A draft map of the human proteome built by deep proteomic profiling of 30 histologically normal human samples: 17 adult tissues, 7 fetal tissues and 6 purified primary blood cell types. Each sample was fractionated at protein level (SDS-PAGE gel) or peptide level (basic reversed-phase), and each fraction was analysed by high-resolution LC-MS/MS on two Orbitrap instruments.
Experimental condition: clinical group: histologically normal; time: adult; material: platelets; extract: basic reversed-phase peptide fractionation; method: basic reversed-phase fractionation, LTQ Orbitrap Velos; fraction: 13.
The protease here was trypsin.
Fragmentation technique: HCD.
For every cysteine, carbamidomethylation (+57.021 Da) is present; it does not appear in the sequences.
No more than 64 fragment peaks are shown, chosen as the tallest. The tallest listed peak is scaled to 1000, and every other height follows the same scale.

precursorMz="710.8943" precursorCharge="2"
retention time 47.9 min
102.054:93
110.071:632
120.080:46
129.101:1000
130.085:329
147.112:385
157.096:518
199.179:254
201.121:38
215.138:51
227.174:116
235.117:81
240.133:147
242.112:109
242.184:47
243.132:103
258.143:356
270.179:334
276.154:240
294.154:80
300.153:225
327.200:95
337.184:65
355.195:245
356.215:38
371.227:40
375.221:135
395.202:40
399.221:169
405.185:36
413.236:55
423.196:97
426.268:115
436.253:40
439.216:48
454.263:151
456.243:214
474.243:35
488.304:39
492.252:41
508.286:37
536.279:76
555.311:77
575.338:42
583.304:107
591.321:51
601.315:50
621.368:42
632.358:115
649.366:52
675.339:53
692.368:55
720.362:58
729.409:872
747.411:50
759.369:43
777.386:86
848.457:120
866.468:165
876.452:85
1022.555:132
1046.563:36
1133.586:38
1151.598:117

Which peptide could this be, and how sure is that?
(+43.01)-LIEGVHPGSLVEK
ID confidence: very high

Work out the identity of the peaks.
[(129.101, "a1+"), (729.409, "y7+"), (110.071, "Imm-H"), (157.096, "b1+"), (147.112, "y1+"), (258.143, "y2-H2O+"), (270.179, "b2+"), (130.085, "y1-NH3+"), (355.195, "internal PGSL"), (276.154, "y2+"), (300.153, "internal IEG"), (456.243, "b4+"), (399.221, "b3+"), (866.468, "y8+"), (454.263, "internal PGSLV"), (375.221, "y3+"), (1022.555, "y10+"), (848.457, "y8-H2O+"), (1151.598, "y11+"), (632.358, "y6+"), (242.112, "internal PGS"), (583.304, "internal PGSLVE"), (243.132, "internal IE"), (423.196, "internal EGVH"), (102.054, "Imm-E"), (235.117, "internal HP"), (294.154, "internal GVH"), (555.311, "b5+"), (692.368, "b6+"), (215.138, "internal IE-CO"), (242.184, "a2+"), (575.338, "y5+"), (371.227, "a3+"), (488.304, "y4+"), (201.121, "internal SL"), (1133.586, "y11-H2O+"), (1046.563, "b10+")]

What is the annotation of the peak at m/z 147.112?
m/z 147.112: y1+, the last residue (K), charge 1+.